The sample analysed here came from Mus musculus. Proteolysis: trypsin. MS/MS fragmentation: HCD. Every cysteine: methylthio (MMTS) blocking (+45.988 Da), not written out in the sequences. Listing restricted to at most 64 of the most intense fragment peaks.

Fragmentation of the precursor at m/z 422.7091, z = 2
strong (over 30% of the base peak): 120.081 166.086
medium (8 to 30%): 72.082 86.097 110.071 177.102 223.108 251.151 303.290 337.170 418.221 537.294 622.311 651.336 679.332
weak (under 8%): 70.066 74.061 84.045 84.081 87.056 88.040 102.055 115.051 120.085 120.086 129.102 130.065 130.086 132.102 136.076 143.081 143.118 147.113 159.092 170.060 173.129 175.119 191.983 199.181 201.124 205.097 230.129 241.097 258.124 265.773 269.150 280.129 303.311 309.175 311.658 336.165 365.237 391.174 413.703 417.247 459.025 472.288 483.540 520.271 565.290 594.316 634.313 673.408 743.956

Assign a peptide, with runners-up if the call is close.
1. RGFGFGGF (very likely)

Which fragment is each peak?
  87.056 internal GG-CO
  115.051 internal GG
  120.081 immonium F
  166.086 y1
  205.097 y2-H2O
  223.108 y2
  280.129 y3
  311.658 b6++
  413.703 precursor-H2O++
  418.221 b4
  537.294 a5
  565.290 b5
  594.316 a6
  622.311 b6
  651.336 a7
  679.332 b7

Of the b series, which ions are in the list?
b4, b5, b6 and b7.

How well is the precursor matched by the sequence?
The theoretical value, m/z 422.7087, yields a relative error of +1.0 ppm.